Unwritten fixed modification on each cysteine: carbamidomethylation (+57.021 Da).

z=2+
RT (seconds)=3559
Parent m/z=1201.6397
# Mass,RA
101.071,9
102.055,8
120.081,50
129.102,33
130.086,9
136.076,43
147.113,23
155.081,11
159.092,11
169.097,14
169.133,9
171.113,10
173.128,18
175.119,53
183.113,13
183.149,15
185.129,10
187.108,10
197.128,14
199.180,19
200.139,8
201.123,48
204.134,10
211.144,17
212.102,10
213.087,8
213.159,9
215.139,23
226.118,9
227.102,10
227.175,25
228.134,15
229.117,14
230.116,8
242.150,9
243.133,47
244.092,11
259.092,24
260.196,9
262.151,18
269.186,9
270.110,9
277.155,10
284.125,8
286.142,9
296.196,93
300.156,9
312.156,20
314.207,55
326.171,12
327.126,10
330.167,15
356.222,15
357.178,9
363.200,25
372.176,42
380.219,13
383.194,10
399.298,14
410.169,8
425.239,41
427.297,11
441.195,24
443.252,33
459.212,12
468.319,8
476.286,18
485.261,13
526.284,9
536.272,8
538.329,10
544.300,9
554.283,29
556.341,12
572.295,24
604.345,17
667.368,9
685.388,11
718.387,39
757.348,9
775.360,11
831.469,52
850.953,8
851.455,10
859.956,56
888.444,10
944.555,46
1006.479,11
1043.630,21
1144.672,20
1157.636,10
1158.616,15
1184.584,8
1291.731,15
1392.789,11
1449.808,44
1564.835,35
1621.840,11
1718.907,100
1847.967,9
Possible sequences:
1) LSLLEEPGNGTFTVILNQLTSR	0.90
PTMs: none
Chemical formula: C106H176N28O35
Precursor error: -8.5 ppm
Intensity explained: 44%
Bond coverage: 18 of 21
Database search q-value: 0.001
Protein's organism: Homo sapiens
Order not fixed by the main ion series: L1-S2, P7-N9
Assignments: 296.196 b3-H2O | 314.207 b3 | 175.119 y1 | 831.469 y7 | 120.081 immonium F | 201.123 b2 | 944.555 y8 | 1449.808 y13 | 372.176 internal LEE | 718.387 y6 | 443.252 internal SLLE | 363.200 y3 | 1043.630 y9 | 1144.672 y10 | 173.128 a2 | 262.151 y2 | 476.286 y4 | 604.345 y5 | 1291.731 y11 | 399.298 a4 | 485.261 internal LLEE | 183.113 b2-H2O | 556.341 b5 | 685.388 b6 | 427.297 b4 | 1392.789 y12 | 538.329 b5-H2O | 851.455 y16-NH3++ iso1 | 101.071 immonium Q | 667.368 b6-H2O | 102.055 immonium E | 850.953 y16-NH3++ | 284.125 internal EPG

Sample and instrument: The origin of the sample is Homo sapiens. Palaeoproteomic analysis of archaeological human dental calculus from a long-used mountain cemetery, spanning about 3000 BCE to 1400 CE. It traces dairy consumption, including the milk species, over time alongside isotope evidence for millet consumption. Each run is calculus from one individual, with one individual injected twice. Experimental condition: material: dental calculus; extract: EDTA demineralization, FASP tryptic digest. Protease: trypsin. Instrument for these spectra: Q Exactive HF.